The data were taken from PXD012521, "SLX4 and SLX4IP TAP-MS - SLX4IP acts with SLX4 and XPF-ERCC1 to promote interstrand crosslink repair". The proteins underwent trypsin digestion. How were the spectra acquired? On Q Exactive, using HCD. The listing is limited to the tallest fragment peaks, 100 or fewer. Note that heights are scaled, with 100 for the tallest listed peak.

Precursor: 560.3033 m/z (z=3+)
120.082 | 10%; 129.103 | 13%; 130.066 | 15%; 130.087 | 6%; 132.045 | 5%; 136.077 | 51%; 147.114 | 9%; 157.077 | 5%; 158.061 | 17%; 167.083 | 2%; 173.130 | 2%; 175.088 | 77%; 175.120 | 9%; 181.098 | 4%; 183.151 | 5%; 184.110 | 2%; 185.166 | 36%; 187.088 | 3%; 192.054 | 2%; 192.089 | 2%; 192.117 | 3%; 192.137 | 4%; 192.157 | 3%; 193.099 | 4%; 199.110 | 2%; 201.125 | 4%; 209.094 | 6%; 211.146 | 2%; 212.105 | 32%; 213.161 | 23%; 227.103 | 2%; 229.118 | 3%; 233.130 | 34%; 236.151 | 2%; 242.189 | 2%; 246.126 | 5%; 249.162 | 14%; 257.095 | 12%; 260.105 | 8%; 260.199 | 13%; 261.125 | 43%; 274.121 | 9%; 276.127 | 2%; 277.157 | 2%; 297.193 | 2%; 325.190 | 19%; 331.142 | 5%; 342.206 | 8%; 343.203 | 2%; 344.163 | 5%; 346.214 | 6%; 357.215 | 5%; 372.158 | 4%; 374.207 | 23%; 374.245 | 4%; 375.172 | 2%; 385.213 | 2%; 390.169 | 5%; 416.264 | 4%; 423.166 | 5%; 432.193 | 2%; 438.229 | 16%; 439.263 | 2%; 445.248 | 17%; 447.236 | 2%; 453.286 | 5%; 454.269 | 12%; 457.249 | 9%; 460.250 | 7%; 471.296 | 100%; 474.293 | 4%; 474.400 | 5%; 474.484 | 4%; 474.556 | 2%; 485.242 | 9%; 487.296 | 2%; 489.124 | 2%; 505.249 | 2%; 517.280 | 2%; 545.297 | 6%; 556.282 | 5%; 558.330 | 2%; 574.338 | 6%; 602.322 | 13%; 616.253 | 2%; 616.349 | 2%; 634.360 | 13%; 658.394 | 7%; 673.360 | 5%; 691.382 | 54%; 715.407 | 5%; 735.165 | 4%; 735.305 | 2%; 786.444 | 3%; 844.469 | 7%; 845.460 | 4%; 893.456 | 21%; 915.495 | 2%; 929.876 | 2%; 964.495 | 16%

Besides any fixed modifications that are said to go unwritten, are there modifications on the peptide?
Yes, namely oxidation on W8.

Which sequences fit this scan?
IVEPYIAW[+15.9949]GYPNLK
Chance of being right: 90%

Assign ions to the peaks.
y1-H2O: 129.103
y1-NH3: 130.087
immonium Y: 136.077
y1: 147.114
internal PN-CO: 184.110
a2: 185.166
internal EP-CO: 199.110
internal VE-CO: 201.125
internal EP-H2O: 209.094
internal PN: 212.105
b2: 213.161
internal EP: 227.103
internal VE: 229.118
internal PY-CO: 233.130
y4++: 236.151
y2-H2O: 242.189
internal AW[+15.9949]-CO: 246.126
internal YI-CO: 249.162
internal W[+15.9949]G: 260.105
y2: 260.199
internal PY: 261.125
internal AW[+15.9949]: 274.121
internal YI: 277.157
internal PNL: 325.190
internal AW[+15.9949]G: 331.142
b3: 342.206
y3-NH3: 357.215
internal EPY-H2O: 372.158
y3: 374.245
internal YPN: 375.172
internal EPY: 390.169
internal W[+15.9949]GY: 423.166
internal GYPN: 432.193
b4: 439.263
internal PYIA: 445.248
y7++: 447.236
y4-H2O: 453.286
y4-NH3: 454.269
y4: 471.296
b5: 602.322
y5: 634.360
y6: 691.382
b6: 715.407
b7: 786.444
y7: 893.456
y8: 964.495

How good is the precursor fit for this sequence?
Taking 560.2995 as the calculated m/z, the error equals +6.8 ppm.

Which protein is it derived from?
Large ribosomal subunit protein uL30 (RPL7, P18124), residues 135 to 148.